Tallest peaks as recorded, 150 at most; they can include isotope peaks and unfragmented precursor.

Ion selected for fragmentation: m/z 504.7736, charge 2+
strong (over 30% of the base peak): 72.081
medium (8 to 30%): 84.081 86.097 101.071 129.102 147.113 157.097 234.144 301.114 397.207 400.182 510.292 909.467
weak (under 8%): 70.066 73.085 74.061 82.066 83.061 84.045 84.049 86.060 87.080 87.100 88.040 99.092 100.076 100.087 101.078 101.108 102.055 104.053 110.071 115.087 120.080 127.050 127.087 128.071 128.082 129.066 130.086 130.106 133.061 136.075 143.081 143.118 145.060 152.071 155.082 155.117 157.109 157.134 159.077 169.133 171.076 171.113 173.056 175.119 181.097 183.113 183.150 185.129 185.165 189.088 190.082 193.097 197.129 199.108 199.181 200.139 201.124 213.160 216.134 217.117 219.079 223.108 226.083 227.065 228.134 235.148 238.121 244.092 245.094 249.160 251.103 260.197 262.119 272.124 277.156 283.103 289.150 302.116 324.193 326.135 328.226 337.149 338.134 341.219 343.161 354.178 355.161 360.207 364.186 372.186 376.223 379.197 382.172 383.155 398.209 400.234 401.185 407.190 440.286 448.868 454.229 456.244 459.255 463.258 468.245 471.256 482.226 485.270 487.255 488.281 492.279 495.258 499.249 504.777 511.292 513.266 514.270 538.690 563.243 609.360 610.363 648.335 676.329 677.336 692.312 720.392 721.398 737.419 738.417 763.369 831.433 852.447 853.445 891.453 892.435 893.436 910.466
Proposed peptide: VGDQVIYSK, very strong, 99%
Molecular formula: C45H73N11O15 | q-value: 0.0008 | Observed mass: 1007.533 Da
Peak identities: immonium V (72.08); immonium V 13C (73.09); immonium Q-17 (84.05); immonium K-17 (84.08); immonium L/I (86.10); immonium L/I 13C (87.10); immonium D (88.04); immonium Q (101.07); immonium K (101.11); a2 (129.10); y1-17 (130.09); a2 13C (130.11); immonium Y (136.08); GD-28 internal (145.06); y1 (147.11); b2 (157.10); GD internal (173.06); VI-28 internal (185.17); QV-28 internal (200.14); VI internal (213.16); y2-18 (216.13); y2-17 (217.12); YS-28 internal (223.11); QV internal (228.13); y2 (234.14); y2 13C (235.15); DQ internal (244.09); DQ internal 13C (245.09); IY-28 internal (249.16); YS internal (251.10); b3 (272.12); IY internal (277.16); GDQ internal (301.11); GDQ internal 13C (302.12); QVI internal (341.22); DQV internal (343.16); y6-18^2+ (360.21); IYS internal (364.19); a4 (372.19); VIY internal (376.22); y3-18 (379.20); b4-18 (382.17); b4-17 (383.16); y3 (397.21); y3 13C (398.21); b4 (400.18); b4 13C (401.19); DQVI internal (456.24); VIYS internal (463.26); a5 (471.26); b5-17 (482.23); y4-18 (492.28); b5 (499.25); y4 (510.29); y4 13C (511.29); y5 (609.36); y5 13C (610.36); y6-17 (720.39); y6-17 13C (721.40); y6 (737.42); y6 13C (738.42); y7 (852.45); y7 13C (853.45); y8-18 (891.45); y8-17 (892.44); y8-17 13C (893.44); y8 (909.47); y8 13C (910.47)

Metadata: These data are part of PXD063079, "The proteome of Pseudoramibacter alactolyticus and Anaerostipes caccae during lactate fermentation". Species in the dataset: Anaerostipes caccae and Pseudoramibacter alactolyticus. Conditions of this sample: material: cells; time: mid-exponential phase. The peptides come from proteins digested with trypsin. Fragmentation: HCD; instrument: Q Exactive.